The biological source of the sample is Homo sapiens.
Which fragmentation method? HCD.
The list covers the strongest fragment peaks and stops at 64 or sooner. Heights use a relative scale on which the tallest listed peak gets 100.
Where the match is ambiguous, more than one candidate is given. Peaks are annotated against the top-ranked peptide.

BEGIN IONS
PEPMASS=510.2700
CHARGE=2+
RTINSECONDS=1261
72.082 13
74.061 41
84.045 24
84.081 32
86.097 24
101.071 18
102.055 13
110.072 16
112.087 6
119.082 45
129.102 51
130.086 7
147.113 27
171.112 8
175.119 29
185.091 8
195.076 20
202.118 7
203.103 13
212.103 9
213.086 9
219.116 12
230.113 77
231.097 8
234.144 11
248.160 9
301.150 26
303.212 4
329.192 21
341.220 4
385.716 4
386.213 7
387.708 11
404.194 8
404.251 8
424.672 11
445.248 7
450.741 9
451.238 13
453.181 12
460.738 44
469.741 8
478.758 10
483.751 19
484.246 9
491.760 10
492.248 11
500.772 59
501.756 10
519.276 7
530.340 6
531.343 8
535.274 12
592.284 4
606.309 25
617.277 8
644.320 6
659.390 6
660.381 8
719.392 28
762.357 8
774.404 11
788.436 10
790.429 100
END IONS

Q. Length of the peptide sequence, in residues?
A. It has 9 residues.

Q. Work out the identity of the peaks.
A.
ion	m/z
y1 +K	147.113
y3 +KE	404.251
y4 +D	519.276
y5 +S	606.309
y6 +L	719.392
y7 +A	790.429
b2 +TQ	230.113
b3 +A	301.150
y1-H2O	129.102
y1-NH3	130.086
y8-H2O++	450.741
y8-NH3++	451.238
b2-H2O	212.103
b2-NH3	213.086
a1	74.061
a2	202.118
precursor-NH3++	501.756
imm E-H2O	84.045
imm K-NH3	84.081
imm L/I	86.097
imm Q	101.071
imm E	102.055

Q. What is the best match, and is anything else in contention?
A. TQALSDKEK - 99%

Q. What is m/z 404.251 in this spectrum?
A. Identity of m/z 404.251: y3 - the last 3 residues (KEK), charge 1+.

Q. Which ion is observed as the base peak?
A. m/z 790.429, ion y7, the last 7 residues (ALSDKEK), charge 1+.

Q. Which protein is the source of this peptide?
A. ATR-interacting protein (ATRIP, Q8WXE1), residues 171 to 179.

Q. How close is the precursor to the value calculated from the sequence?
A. The deviation from the calculated m/z of 510.2720 is -4.0 ppm.